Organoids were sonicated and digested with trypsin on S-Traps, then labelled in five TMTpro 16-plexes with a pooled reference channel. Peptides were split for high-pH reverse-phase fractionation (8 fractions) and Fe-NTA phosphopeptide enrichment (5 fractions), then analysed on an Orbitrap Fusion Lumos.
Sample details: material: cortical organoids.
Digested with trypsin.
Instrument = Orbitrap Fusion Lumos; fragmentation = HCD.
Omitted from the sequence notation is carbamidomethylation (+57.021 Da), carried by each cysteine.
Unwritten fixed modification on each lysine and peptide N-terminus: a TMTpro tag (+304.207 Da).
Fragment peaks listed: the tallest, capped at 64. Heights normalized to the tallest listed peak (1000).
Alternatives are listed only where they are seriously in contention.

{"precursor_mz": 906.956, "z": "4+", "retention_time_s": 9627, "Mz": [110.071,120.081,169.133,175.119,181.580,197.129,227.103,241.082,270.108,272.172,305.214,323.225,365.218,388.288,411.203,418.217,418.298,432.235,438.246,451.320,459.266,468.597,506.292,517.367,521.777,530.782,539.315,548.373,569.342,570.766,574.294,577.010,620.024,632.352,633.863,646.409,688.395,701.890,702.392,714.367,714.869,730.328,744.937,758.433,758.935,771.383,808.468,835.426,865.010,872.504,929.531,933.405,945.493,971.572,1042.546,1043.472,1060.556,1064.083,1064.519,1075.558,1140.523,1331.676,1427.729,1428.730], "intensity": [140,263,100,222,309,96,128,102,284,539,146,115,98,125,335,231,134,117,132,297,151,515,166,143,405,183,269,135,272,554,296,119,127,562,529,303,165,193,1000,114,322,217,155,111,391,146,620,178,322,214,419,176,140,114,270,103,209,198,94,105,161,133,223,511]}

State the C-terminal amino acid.
Arginine (R)

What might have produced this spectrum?
#1 GIKDDEHIVLEPGDLFPPFS(ph)PPPS(ph)PR (confident)

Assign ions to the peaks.
imm H	110.071
imm F	120.081
y1	175.119
int EP	227.103
int PGD	270.108
y2	272.172
tag ion	305.214
y4-H3PO4	438.246
b7 3+	468.597
b8 3+	506.292
b9 3+	539.315
b5 2+	569.342
y10-H3PO4 2+	570.766
b10 3+	577.010
b11 3+	620.024
y6-H3PO4	632.352
b6 2+	633.863
b7 2+	702.392
y6	730.328
b8 2+	758.935
b9 2+	808.468
b10 2+	865.010
b11 2+	929.531
y9-H3PO4	1043.472
b14 2+	1064.083
y10-H3PO4	1140.523

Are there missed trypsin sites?
Missed cleavages: 1; C-terminal to K3.

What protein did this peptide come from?
Transmembrane protein 94 (TMEM94, Q12767), residues 202 to 227.

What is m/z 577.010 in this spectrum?
Assignment for m/z 577.010: b10 3+, i.e. the first 10 residues (GIKDDEHIVL), charge 3+.